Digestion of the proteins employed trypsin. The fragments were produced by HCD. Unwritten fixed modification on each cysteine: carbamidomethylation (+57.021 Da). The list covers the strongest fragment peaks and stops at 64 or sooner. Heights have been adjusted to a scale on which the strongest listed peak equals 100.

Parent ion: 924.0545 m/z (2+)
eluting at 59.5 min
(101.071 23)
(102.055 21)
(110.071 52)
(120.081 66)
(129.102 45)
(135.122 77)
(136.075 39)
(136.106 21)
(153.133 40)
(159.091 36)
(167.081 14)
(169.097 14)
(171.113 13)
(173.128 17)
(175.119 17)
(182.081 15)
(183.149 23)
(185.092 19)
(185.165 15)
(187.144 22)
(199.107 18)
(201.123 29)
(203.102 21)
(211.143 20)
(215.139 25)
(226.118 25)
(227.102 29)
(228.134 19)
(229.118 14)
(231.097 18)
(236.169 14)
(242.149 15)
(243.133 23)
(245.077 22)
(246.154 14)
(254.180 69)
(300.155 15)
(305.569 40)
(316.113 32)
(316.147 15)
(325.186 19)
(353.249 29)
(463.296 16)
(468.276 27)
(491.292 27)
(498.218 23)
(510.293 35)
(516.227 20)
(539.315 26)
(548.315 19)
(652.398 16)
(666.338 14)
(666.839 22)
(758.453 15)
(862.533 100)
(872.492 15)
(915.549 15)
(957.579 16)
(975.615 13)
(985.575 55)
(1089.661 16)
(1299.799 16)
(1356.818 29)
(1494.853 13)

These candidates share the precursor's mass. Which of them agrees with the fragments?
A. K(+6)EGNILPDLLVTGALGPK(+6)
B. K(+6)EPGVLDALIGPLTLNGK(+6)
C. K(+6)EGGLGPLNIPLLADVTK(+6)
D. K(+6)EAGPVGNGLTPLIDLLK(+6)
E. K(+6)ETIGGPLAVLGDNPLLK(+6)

C, which is K(+6)EGGLGPLNIPLLADVTK(+6). b and y ions matched: 5 for A, 1 for B, 17 for C, 1 for D and 1 for E.

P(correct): 0.99
Peak labels:
102.06  immonium E
135.12  y1-H2O
136.11  y1-NH3
153.13  y1
228.13  GGL internal
236.17  a2
246.15  b2-H2O
254.18  y2
300.16  LAD internal
316.15  DVT internal
325.19  PLN internal
353.25  y3
463.30  a5
468.28  y4
491.29  b5
510.29  PLLAD internal
539.32  y5
548.32  b6
652.40  y6
758.45  b8
862.53  y8
872.49  b9
915.55  prec-NH3²⁺
957.58  a10
975.62  y9
985.58  b10
1089.66  y10
1299.80  y12
1356.82  y13
1494.85  b15